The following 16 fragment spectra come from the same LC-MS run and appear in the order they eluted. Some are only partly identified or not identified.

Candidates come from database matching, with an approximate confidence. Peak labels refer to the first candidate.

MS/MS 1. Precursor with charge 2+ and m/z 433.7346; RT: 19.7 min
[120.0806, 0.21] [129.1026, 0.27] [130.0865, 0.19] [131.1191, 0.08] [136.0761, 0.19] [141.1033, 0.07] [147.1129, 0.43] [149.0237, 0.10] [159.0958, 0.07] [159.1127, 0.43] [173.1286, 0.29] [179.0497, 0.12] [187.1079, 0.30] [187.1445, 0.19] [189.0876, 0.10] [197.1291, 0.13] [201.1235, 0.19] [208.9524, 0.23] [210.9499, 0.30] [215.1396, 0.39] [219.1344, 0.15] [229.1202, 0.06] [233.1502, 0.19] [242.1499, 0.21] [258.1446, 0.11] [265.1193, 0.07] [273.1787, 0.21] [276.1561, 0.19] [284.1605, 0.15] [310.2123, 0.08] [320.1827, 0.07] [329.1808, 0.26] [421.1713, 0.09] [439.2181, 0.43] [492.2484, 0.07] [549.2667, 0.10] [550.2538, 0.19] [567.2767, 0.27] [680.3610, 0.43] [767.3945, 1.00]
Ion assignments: {"147.1129": "y1 +K", "276.1561": "y2 +E", "439.2181": "y3 +Y", "567.2767": "y4 +Q", "680.3610": "y5 +L", "767.3945": "y6 +S", "187.1079": "b2 +VS", "129.1026": "y1-H2O", "130.0865": "y1-NH3", "258.1446": "y2-H2O", "549.2667": "y4-H2O", "550.2538": "y4-NH3", "159.1127": "a2", "173.1286": "internal SL-CO", "201.1235": "internal SL", "242.1499": "internal LQ", "329.1808": "internal SLQ", "421.1713": "internal QYE", "492.2484": "internal SLQY", "136.0761": "imm. Y"}
Leading candidate: VSLQYEK
Posterior probability: 99%
Elemental formula: C39H63N9O13
Mass error: +0.1 ppm
Bond coverage: 6 of 6

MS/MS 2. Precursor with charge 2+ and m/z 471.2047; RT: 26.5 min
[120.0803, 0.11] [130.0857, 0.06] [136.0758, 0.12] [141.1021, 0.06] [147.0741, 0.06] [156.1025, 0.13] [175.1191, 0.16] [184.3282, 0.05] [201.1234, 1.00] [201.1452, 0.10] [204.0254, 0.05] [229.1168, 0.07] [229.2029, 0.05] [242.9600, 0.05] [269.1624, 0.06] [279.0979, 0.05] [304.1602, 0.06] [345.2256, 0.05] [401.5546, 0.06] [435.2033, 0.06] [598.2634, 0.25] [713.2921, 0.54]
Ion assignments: {"175.1191": "y1 +R", "304.1602": "y2 +E", "435.2033": "y3 +M", "598.2634": "y4 +Y", "713.2921": "y5 +D", "229.1168": "b2 +DI", "201.1234": "a2", "279.0979": "internal DY", "136.0758": "imm. Y"}
Leading candidate: DIDYMER
Posterior probability: 99%
Elemental formula: C39H60N10O15S
Mass error: -1.3 ppm
Bond coverage: 5 of 6

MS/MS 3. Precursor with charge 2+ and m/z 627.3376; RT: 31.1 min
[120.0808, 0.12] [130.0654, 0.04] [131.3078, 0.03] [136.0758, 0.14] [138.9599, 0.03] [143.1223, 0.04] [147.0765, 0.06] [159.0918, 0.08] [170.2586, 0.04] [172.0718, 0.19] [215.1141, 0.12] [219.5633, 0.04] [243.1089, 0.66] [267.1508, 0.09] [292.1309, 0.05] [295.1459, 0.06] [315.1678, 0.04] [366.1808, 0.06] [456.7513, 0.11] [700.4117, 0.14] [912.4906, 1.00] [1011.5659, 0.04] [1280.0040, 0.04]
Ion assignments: {"700.4117": "y6", "912.4906": "y8 +PD", "456.7513": "y8++", "1011.5659": "y9 +V", "172.0718": "b2 +NG", "243.1089": "b3 +A", "215.1141": "a3"}
Leading candidate: NGAVPDVLQQGR
Posterior probability: 65%

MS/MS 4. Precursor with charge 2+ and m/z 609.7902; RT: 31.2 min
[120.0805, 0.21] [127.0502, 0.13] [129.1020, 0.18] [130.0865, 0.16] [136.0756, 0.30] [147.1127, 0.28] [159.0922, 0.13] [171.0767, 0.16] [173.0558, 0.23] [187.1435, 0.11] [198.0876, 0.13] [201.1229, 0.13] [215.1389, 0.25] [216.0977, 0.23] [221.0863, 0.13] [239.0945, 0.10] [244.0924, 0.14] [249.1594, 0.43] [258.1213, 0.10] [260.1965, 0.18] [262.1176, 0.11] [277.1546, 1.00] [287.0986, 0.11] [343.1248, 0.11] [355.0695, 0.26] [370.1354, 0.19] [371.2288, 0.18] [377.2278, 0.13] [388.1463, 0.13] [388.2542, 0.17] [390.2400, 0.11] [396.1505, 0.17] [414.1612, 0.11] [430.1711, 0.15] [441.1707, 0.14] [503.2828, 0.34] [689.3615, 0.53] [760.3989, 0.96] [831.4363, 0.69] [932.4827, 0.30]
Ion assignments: {"147.1127": "y1 +K", "260.1965": "y2 +L", "388.2542": "y3 +Q", "503.2828": "y4 +D", "689.3615": "y5 +W", "760.3989": "y6 +A", "831.4363": "y7 +A", "932.4827": "y8 +T", "173.0558": "b2 +GD", "287.0986": "b3 +N", "388.1463": "b4 +T", "129.1020": "y1-H2O", "130.0865": "y1-NH3", "371.2288": "y3-NH3", "370.1354": "b4-H2O", "441.1707": "b5-H2O", "198.0876": "internal NT-H2O", "216.0977": "internal NT", "244.0924": "internal DQ", "258.1213": "internal AW", "430.1711": "internal WDQ", "159.0922": "imm. W"}
Leading candidate: GDNTAAWDQLK
Posterior probability: 99%
Elemental formula: C52H79N15O19
Mass error: -1.5 ppm
Bond coverage: 9 of 10
Source protein: Maltase-glucoamylase (MGAM, O43451)

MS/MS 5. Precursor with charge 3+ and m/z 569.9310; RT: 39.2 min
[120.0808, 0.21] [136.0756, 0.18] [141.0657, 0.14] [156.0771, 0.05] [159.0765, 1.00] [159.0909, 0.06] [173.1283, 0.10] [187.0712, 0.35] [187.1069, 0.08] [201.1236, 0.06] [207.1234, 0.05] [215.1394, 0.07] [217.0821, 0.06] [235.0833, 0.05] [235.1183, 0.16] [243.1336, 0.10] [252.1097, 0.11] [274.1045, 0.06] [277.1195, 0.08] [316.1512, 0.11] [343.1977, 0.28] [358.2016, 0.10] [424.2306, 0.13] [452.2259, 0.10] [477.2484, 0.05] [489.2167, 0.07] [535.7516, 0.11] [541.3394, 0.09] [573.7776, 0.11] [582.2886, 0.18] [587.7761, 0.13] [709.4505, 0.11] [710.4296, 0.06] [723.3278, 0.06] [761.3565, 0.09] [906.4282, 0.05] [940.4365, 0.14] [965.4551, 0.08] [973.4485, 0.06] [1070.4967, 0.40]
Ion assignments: {"582.2886": "y5", "973.4485": "y8 +PYM", "1070.4967": "y9 +P", "535.7516": "y9++", "761.3565": "y13++", "187.0712": "b2 +DA", "274.1045": "b3 +S", "217.0821": "y2-H2O", "159.0765": "a2", "173.1283": "internal SL-CO", "201.1236": "internal SL", "207.1234": "internal HP-CO", "215.1394": "internal LE-CO", "235.1183": "internal HP", "243.1336": "internal LE", "252.1097": "internal NH", "452.2259": "internal SLNH", "477.2484": "internal PHLE", "489.2167": "internal PPYM", "723.3278": "internal PPYMPH", "136.0756": "imm. Y"}
Leading candidate: DASLNHPPYMPHLES
Posterior probability: 85%
Elemental formula: C75H110N20O24S
Mass error: -0.6 ppm
Bond coverage: 5 of 14
Source protein: Maltase-glucoamylase (MGAM, O43451)

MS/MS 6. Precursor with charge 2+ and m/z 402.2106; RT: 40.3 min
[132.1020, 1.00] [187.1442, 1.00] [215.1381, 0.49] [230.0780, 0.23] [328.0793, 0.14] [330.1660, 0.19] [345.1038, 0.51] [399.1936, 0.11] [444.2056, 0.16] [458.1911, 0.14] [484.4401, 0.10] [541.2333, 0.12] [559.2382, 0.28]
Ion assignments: {"132.1020": "y1 +L", "215.1381": "b2 +TL", "330.1660": "b3 +D", "444.2056": "b4 +N", "559.2382": "b5 +D", "541.2333": "b5-H2O", "187.1442": "a2", "230.0780": "internal DN", "345.1038": "internal DND", "458.1911": "internal LDND"}
Leading candidate: TLDNDIL
Posterior probability: 98%
Elemental formula: C34H58N8O14
Mass error: -0.7 ppm
Bond coverage: 5 of 6

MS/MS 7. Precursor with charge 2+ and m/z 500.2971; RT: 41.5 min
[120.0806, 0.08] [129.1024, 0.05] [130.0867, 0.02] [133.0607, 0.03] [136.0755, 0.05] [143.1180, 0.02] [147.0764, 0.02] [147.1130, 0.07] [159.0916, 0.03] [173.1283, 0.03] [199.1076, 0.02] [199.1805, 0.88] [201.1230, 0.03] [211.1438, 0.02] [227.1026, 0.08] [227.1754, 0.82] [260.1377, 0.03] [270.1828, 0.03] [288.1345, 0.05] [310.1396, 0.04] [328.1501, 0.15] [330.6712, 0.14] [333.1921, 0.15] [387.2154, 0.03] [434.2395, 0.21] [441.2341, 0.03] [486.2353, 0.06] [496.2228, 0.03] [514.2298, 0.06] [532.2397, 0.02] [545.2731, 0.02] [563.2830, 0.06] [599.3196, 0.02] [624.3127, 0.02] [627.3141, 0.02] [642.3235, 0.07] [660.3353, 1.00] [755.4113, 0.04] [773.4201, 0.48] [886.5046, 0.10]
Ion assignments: {"147.1130": "y1 +K", "333.1921": "y2 +W", "434.2395": "y3 +T", "563.2830": "y4 +E", "660.3353": "y5 +P", "330.6712": "y5++", "773.4201": "y6 +I", "387.2154": "y6++", "886.5046": "y7 +L", "227.1754": "b2 +IL", "129.1024": "y1-H2O", "130.0867": "y1-NH3", "545.2731": "y4-H2O", "642.3235": "y5-H2O", "755.4113": "y6-H2O", "199.1805": "a2", "199.1076": "internal PE-CO", "211.1438": "internal IP", "227.1026": "internal PE", "260.1377": "internal TW-CO", "288.1345": "internal TW", "310.1396": "internal PET-H2O", "328.1501": "internal PET", "441.2341": "internal IPET", "514.2298": "internal PETW", "159.0916": "imm. W"}
Leading candidate: ILIPETWK
Posterior probability: 99%
Elemental formula: C49H78N10O12
Mass error: -0.4 ppm
Bond coverage: 7 of 7
Source protein: Calcium-activated chloride channel regulator 1 (CLCA1, A8K7I4)

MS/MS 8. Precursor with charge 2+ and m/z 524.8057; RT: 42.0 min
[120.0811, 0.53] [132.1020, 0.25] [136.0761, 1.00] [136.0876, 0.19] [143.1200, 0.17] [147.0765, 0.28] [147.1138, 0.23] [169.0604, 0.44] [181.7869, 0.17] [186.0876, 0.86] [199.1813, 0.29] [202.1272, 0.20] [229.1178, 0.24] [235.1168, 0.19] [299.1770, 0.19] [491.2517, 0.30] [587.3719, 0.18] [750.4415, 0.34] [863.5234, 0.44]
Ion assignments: {"147.1138": "y1 +K", "587.3719": "y5", "750.4415": "y6 +Y", "863.5234": "y7 +L", "186.0876": "b2 +GQ", "299.1770": "b3 +L", "169.0604": "b2-NH3", "491.2517": "internal LYDV", "136.0761": "imm. Y"}
Leading candidate: GQLYDVLIK
Posterior probability: 99%
Elemental formula: C49H81N11O14
Mass error: +0.4 ppm
Bond coverage: 4 of 8
Source protein: Maltase-glucoamylase (MGAM, O43451)

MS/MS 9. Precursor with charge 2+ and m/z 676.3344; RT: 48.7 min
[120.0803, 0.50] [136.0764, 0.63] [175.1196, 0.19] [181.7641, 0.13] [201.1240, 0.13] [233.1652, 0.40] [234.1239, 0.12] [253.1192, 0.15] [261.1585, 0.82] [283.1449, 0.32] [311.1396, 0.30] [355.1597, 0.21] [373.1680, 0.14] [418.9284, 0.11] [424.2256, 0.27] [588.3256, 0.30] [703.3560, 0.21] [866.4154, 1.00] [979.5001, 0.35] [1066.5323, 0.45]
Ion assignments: {"175.1196": "y1 +R", "588.3256": "y4 +NWI", "703.3560": "y5 +D", "866.4154": "y6 +Y", "979.5001": "y7 +I", "1066.5323": "y8 +S", "373.1680": "b4", "355.1597": "b4-H2O", "201.1240": "internal LS", "136.0764": "imm. Y"}
Leading candidate: GDLSIYDNWIR
Posterior probability: 99%
Elemental formula: C61H90N16O19
Mass error: -1.9 ppm
Bond coverage: 6 of 10
Source protein: Aminopeptidase NAALADL1 (NAALADL1, Q9UQQ1)

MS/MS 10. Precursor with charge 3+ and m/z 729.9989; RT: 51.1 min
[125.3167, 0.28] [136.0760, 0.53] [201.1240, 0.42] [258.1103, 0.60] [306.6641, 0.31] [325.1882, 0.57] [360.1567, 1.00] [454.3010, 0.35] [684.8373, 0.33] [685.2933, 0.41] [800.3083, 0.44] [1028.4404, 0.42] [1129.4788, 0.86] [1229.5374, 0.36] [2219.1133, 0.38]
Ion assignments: {"685.2933": "y5", "800.3083": "y6 +D", "1028.4404": "y8 +DI", "1129.4788": "y9 +T", "258.1103": "b3 +EAG", "201.1240": "internal VT", "360.1567": "internal PFD", "136.0760": "imm. Y"}
Leading candidate: EAGIPFDTQVTDIDYMEDK at M+1
Posterior probability: 90%
Elemental formula: C95H143N21O36S
Bond coverage: 5 of 18
Source protein: Sucrase-isomaltase, intestinal (SI, P14410)

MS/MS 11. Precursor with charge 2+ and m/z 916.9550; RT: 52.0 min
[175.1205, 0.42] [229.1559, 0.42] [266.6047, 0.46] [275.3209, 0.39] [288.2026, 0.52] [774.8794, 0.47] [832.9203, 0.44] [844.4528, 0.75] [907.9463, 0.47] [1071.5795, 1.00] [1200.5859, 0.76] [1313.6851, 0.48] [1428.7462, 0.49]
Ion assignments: {"175.1205": "y1 +R", "288.2026": "y2 +I", "844.4528": "y7", "1071.5795": "y9 +NI", "1313.6851": "y11 +LE", "1428.7462": "y12 +D", "907.9463": "prec-H2O++"}
Leading candidate: QEFDLENINDVVEIR
Posterior probability: 90%
Elemental formula: C79H125N21O29
Mass error: +0.1 ppm
Bond coverage: 6 of 14
Source protein: Enteropeptidase (TMPRSS15, P98073)

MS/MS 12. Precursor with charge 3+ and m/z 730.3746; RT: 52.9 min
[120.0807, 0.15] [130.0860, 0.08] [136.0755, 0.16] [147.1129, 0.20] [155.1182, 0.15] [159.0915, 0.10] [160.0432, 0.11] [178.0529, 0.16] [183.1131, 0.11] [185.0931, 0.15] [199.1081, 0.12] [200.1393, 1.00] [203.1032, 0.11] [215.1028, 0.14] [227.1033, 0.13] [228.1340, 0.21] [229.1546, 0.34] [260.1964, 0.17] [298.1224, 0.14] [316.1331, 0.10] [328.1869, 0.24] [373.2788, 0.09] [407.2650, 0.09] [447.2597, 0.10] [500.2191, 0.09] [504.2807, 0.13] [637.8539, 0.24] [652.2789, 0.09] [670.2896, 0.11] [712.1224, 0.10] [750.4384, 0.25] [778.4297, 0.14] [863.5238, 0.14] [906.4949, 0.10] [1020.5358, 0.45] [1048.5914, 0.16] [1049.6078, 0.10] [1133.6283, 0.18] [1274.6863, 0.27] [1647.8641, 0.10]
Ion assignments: {"147.1129": "y1 +K", "260.1964": "y2 +I", "373.2788": "y3 +L", "750.4384": "y6 +YDV", "863.5238": "y7 +L", "1048.5914": "y9 +GQ", "1274.6863": "y11 +PE", "637.8539": "y11++", "228.1340": "b2 +NI", "130.0860": "y1-NH3", "200.1393": "a2", "185.0931": "internal PS", "199.1081": "internal TP", "215.1028": "internal DV", "227.1033": "internal PE", "298.1224": "internal PSM-H2O", "316.1331": "internal PSM", "328.1869": "internal DVL", "500.2191": "internal PSMPS", "136.0755": "imm. Y"}
Leading candidate: NIPSMPSSTPEGQLYDVLIK
Posterior probability: 90%
Elemental formula: C97H157N23O32S
Mass error: -3.0 ppm
Bond coverage: 8 of 19
Source protein: Maltase-glucoamylase (MGAM, O43451)

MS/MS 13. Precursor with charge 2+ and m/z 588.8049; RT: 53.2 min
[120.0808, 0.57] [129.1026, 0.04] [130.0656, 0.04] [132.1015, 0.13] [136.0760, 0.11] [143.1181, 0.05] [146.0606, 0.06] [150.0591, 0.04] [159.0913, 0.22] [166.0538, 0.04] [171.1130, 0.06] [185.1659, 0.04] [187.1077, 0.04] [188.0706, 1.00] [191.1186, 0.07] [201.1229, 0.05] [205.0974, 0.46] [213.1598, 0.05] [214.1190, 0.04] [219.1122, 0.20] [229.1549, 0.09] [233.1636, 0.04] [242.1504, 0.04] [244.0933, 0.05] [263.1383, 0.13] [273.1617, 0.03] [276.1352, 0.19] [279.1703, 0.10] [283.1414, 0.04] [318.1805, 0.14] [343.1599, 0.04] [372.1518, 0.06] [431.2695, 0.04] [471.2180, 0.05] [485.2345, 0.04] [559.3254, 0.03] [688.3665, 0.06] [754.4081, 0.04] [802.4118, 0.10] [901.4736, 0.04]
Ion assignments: {"205.0974": "y1 +W", "276.1352": "y2 +A", "219.1122": "b2 +FA", "318.1805": "b3 +V", "431.2695": "b4 +L", "559.3254": "b5 +Q", "688.3665": "b6 +E", "802.4118": "b7 +N", "901.4736": "b8 +V", "191.1186": "a2", "143.1181": "internal AV-CO", "171.1130": "internal AV", "185.1659": "internal VL-CO", "213.1598": "internal VL", "214.1190": "internal NV", "242.1504": "internal LQ", "244.0933": "internal EN", "343.1599": "internal ENV", "372.1518": "internal QEN", "471.2180": "internal QENV", "485.2345": "internal LQEN", "120.0808": "imm. F", "159.0913": "imm. W"}
Leading candidate: FAVLQENVAW
Posterior probability: 99%
Elemental formula: C56H81N13O15
Mass error: -1.9 ppm
Bond coverage: 8 of 9
Source protein: IgGFc-binding protein (FCGBP, Q9Y6R7)

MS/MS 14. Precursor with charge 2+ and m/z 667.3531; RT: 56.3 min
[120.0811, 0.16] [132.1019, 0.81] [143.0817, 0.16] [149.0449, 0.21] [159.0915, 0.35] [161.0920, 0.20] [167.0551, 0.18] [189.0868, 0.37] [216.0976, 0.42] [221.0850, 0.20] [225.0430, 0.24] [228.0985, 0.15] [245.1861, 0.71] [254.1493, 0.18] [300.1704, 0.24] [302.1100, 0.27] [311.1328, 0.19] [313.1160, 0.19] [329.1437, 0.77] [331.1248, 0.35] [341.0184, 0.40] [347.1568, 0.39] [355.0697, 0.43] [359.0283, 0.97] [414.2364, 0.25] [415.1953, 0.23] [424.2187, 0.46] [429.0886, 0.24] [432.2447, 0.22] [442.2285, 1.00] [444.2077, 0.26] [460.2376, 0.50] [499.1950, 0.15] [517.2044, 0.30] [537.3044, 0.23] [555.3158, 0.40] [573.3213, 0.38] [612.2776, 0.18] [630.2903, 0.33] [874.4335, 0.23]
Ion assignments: {"132.1019": "y1 +L", "245.1861": "y2 +L", "189.0868": "b2 +ST", "347.1568": "b4 +GT", "460.2376": "b5 +I", "573.3213": "b6 +I", "874.4335": "b8 +WD", "228.0985": "b3-H2O", "329.1437": "b4-H2O", "442.2285": "b5-H2O", "555.3158": "b6-H2O", "161.0920": "a2", "432.2447": "a5", "216.0976": "internal SQ", "300.1704": "internal IW", "313.1160": "internal DSQ-H2O", "331.1248": "internal DSQ", "415.1953": "internal IWD", "444.2077": "internal DSQL", "517.2044": "internal WDSQ", "159.0915": "imm. W"}
Leading candidate: STGTIIWDSQLL
Posterior probability: 99%
Elemental formula: C60H96N14O20
Mass error: -0.7 ppm
Bond coverage: 7 of 11
Source protein: Maltase-glucoamylase (MGAM, O43451)

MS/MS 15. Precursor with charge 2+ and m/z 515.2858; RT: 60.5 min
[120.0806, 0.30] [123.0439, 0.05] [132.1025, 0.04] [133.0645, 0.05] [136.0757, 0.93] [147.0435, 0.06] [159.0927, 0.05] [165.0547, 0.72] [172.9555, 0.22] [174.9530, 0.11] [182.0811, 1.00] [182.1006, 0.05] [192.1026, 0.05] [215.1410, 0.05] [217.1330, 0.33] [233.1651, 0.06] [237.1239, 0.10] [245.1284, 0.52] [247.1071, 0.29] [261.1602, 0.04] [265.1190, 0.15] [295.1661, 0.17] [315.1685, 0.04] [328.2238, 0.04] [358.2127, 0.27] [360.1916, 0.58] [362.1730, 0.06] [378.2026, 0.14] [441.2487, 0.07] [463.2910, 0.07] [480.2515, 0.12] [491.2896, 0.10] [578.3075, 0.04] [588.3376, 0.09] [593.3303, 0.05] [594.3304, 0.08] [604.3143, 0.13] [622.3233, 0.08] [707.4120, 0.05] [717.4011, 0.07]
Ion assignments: {"182.0811": "y1 +Y", "295.1661": "y2 +L", "265.1190": "b2 +YT", "378.2026": "b3 +L", "491.2896": "b4 +L", "588.3376": "b5 +P", "247.1071": "b2-H2O", "360.1916": "b3-H2O", "717.4011": "b6-H2O", "237.1239": "a2", "463.2910": "a4", "215.1410": "internal TL", "217.1330": "internal PF-CO", "233.1651": "internal FL-CO", "245.1284": "internal PF", "261.1602": "internal FL", "328.2238": "internal TLL", "358.2127": "internal LPF", "120.0806": "imm. F", "136.0757": "imm. Y"}
Leading candidate: YTLLPFLY
Posterior probability: 99%
Elemental formula: C54H76N8O12
Mass error: -1.2 ppm
Bond coverage: 6 of 7
Source protein: Sucrase-isomaltase, intestinal (SI, P14410)

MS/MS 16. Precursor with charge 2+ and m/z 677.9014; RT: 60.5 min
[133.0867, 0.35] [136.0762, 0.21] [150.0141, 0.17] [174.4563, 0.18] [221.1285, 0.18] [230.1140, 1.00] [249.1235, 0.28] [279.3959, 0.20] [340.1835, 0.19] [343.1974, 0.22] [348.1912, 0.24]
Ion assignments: {"230.1140": "y2 +PN", "343.1974": "y3 +L", "249.1235": "b2 +TF", "348.1912": "b3 +V", "221.1285": "a2"}
Leading candidate: TFVIIPELVLPN
Posterior probability: 75%

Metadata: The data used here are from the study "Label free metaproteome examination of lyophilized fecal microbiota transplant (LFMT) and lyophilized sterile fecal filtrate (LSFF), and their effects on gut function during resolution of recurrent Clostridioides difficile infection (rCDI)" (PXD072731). The specimen is from Homo sapiens. Proteins were proteolysed with trypsin. Acquisition details: instrument Orbitrap Exploris 480, fragmentation HCD.